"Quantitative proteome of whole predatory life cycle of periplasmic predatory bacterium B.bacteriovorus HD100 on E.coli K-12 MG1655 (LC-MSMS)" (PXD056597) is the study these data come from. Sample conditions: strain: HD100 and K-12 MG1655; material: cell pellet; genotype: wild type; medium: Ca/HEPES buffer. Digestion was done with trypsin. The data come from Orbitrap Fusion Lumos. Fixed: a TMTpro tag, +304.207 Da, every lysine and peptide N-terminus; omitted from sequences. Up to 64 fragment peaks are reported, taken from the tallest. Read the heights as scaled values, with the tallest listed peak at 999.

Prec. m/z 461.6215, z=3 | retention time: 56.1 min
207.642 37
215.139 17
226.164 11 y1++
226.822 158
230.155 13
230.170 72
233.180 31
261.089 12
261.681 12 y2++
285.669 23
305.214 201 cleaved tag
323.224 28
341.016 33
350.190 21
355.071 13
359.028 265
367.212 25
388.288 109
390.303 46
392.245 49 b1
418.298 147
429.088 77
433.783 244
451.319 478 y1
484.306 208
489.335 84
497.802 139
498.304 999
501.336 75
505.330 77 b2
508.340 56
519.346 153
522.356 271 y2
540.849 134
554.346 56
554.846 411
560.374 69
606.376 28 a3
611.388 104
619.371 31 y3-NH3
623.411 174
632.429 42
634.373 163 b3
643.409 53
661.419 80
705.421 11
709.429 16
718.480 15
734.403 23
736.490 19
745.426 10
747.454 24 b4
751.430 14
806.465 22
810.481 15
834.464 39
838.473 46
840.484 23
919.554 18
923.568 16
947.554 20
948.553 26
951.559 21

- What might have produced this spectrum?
  SIELNAK
Match confidence: 0.95

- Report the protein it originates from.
  Probable O-linked GlcNAc transferase (Bd3840, Q6MGT2), residues 232 to 238.

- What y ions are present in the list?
  y1 and y2.

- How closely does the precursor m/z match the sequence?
  Computed m/z 461.6215, giving 0.0 ppm error.

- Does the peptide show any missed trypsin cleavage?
  Missed cleavages: none.